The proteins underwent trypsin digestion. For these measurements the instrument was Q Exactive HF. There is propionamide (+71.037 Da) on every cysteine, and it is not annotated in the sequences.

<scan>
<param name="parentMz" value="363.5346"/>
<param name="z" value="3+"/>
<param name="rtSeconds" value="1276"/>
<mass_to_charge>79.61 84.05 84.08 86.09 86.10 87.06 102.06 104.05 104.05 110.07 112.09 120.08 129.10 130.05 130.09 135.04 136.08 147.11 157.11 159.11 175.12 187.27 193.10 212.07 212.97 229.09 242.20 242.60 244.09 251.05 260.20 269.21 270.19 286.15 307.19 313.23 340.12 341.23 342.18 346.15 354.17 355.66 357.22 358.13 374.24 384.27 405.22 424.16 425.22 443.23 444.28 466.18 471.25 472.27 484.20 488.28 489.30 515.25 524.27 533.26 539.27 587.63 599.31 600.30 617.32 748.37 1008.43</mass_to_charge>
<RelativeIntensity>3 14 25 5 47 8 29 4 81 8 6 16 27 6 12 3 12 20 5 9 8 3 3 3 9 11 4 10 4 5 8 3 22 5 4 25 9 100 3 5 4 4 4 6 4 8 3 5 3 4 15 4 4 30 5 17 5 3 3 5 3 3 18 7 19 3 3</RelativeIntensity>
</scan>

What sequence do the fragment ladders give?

Neutral mass 1087.582 Da (precursor m/z 363.5346, 3+).

The y-ion series, read from the C-terminus, with a start of 19.018 (water plus a proton):
y1 147.11: +128.09 = K
y2 260.20: +113.09 = L/I
y3 374.24: +114.04 = N
y4 488.28: +114.04 = N
y5 617.32: +129.04 = E
y6 748.37: +131.05 = M
Whole peptide (MH+) minus the last y ion: 340.22 = a gap (residues unknown)

b series from the N-terminal end, starting value H+ (1.007):
b2 270.19: +269.18 = perhaps L/I + R (order unknown)
b3 341.23: +71.04 = A
b4 472.27: +131.04 = M

These steps get as far as <gap 269.18>AMENNLK, leaving the gaps open. Mass does not tell L from I, so L stands for either.

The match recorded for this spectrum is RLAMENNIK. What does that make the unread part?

Gap 269.18 -> RL (269.185)
The peptide's calculated mass is 1087.581 Da.

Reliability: secure, 99%
Peaks accounted for: E-H2O immonium at 84.05 | K-NH3 immonium at 84.08 | L/I immonium at 86.10 | N immonium at 87.06 | E immonium at 102.06 | M immonium at 104.05 | R-NH3 immonium at 112.09 | y(1)-H2O at 129.10 | y(1)-NH3 at 130.09 | y(1) at 147.11 | int(NN) at 229.09 | a(2) at 242.20 | int(EN) at 244.09 | y(2) at 260.20 | b(2) at 270.19 | a(3) at 313.23 | int(ENN-H2O) at 340.12 | b(3) at 341.23 | y(3)-NH3 at 357.22 | int(ENN) at 358.13 | y(3) at 374.24 | y(4)-NH3 at 471.25 | b(4) at 472.27 | y(4) at 488.28 | y(5)-H2O at 599.31 | y(5)-NH3 at 600.30 | y(5) at 617.32 | y(6) at 748.37